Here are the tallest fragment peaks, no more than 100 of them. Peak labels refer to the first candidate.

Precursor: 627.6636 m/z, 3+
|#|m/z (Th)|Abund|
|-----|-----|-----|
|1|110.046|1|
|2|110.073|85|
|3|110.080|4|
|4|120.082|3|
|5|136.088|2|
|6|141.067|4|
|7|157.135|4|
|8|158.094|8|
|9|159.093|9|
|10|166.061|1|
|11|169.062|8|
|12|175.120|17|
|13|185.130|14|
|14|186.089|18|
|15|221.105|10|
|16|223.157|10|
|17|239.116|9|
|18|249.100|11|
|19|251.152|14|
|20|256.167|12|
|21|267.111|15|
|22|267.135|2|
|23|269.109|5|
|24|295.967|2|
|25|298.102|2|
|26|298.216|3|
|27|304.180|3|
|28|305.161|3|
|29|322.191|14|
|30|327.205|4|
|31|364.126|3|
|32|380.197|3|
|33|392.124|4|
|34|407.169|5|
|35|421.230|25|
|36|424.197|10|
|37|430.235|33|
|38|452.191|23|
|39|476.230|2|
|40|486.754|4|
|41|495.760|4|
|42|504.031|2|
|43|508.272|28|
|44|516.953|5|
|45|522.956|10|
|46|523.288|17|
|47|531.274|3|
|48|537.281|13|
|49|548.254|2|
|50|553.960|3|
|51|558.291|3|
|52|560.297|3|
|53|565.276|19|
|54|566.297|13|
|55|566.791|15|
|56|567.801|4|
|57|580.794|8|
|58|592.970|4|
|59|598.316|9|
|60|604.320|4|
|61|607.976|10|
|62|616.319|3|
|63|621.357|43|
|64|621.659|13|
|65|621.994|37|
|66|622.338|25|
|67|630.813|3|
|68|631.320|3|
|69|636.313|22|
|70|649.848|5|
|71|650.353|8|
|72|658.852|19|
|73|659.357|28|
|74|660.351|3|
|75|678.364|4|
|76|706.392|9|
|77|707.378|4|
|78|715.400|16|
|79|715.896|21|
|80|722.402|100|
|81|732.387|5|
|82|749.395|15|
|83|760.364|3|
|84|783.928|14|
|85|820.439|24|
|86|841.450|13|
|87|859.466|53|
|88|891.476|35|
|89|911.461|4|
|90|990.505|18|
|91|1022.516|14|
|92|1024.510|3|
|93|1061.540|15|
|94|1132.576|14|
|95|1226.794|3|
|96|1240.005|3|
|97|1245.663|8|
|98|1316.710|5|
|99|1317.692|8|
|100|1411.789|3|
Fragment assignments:
y1 175.120
y2 322.191
y3 508.272
y4 621.357
y5 722.402
y6 859.466
y6^2 430.235
y7 990.505
y7^2 495.760
y8 1061.540
y8^2 531.274
y9 1132.576
y9^2 566.791
y10 1245.663
y11 1316.710
y11^2 658.852
y12^2 715.400
y13^2 783.928
y13^3 522.956
b2 186.089
b4 452.191
b5 565.276
b6 636.313
b7 749.395
b8 820.439
b9 891.476
b10 1022.516
b12^2 630.813
y2-18 304.180
y2-17 305.161
y4-17 604.320
y6-18 841.450
y6-18^2 421.230
y7-18^2 486.754
y11-18^2 649.848
y12-18 1411.789
y12-18^2 706.392
b2-17 169.062
b3-17 298.102
b5-17 548.254
b13-18^2 678.364
a2 158.094
a4 424.197
a5 537.281
precursor-18^3 621.659
precursor-17^3 621.994
int(LA-28) 157.135
int(LA) 185.130
int(HT-18) 221.105
int(HL-28) 223.157
int(HT) 239.116
int(EH-18) 249.100
int(HL) 251.152
int(ALA) 256.167
int(EH) 267.111
int(MH) 269.109
int(LAL) 298.216
int(ALAA) 327.205
int(EHL) 380.197
imm H 110.073
imm F 120.082
imm W 159.093
y13^3 13C 523.288
b12^2 13C 631.320
y11-18^2 13C 650.353
y11^2 13C 659.357
y12^2 13C 715.896
Best candidate: ANEHLALAAMHTLWFR (99%)
PTMs: none
Monoisotopic mass: 1879.9516 Da
Precursor mass error: +9.2 ppm
Explained intensity: 87%
Precursor neutral mass: 1879.969 Da

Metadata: Material from Homo sapiens was analysed. Enzyme: trypsin. Tandem mass spectra were obtained by HCD.